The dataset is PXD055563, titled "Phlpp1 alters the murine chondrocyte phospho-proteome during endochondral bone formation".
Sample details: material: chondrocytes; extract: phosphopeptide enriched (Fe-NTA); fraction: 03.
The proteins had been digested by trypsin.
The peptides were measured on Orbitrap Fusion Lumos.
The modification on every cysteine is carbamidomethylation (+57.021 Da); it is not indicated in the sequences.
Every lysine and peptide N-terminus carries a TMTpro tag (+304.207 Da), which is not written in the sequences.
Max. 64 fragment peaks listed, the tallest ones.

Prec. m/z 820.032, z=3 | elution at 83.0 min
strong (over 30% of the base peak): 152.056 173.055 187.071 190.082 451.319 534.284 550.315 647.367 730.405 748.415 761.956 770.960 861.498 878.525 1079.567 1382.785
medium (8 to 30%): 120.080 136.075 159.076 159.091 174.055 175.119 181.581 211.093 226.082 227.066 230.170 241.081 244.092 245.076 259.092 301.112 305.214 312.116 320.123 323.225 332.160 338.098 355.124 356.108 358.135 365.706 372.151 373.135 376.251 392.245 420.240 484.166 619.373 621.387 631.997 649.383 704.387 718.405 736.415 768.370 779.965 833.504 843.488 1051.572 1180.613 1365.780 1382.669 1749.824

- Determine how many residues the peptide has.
  Residues: 19.

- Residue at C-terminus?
  Asparagine, symbol N.

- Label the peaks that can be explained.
  190.082 is y2 +GN, 420.240 is b1 +D, 534.284 is b2 +N, 647.367 is b3 +L, 748.415 is b4 +T, 861.498 is b5 +L, 1079.567 is b6 +W[Dioxidation], 1180.613 is b7 +T, 1382.669 is b9 +SD, 173.055 is y2-NH3, 301.112 is y3-H2O, 358.135 is y4-H2O, 730.405 is b4-H2O, 843.488 is b5-H2O, 392.245 is a1, 619.373 is a3, 833.504 is a5, 1051.572 is a6, 159.076 is int(GE-CO), 187.071 is int(GE), 227.066 is int(DE-H2O), 241.081 is int(EE-H2O), 244.092 is int(DQ), 245.076 is int(DE), 259.092 is int(EE), 320.123 is int(W[Dioxidation]T), 332.160 is int(LW[Dioxidation]), 355.124 is int(QDE-H2O), 372.151 is int(DQQ), 373.135 is int(QDE), 159.091 is imm. W, 305.214 is whole tag

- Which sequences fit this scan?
    DNLTLW[Dioxidation]TSDQQDEEAGEGN, 90%

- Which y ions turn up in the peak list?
  y2.

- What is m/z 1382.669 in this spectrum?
  The signal at m/z 1382.669 corresponds to b9, namely the first 9 residues (DNLTLWTSD), charge 1+.

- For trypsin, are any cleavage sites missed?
  There are none.